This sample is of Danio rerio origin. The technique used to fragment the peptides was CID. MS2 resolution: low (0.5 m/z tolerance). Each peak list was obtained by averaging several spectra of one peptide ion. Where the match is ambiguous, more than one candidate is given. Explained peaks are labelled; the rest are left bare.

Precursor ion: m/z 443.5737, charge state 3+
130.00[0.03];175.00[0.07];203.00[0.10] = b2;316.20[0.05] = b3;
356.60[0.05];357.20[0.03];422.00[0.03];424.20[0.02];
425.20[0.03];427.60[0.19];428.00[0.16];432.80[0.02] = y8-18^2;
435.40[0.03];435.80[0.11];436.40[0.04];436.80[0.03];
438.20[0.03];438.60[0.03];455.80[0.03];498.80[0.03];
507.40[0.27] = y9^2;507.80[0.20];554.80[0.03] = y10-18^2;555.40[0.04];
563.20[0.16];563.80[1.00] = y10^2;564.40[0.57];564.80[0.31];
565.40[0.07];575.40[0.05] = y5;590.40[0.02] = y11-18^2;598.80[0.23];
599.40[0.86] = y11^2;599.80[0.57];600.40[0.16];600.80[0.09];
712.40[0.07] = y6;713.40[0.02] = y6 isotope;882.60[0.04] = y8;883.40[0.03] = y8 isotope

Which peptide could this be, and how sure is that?
MAIMGIHSEVLK 0.99

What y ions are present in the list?
y5, y6, y8, y9, y10 and y11.

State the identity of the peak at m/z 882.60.
That peak, m/z 882.60, is y8: the last 8 residues (GIHSEVLK), charge 1+.

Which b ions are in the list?
b2 and b3.

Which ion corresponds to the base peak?
The ion y10^2 gives the peak at m/z 563.80; it corresponds to the last 10 residues (IMGIHSEVLK), charge 2+.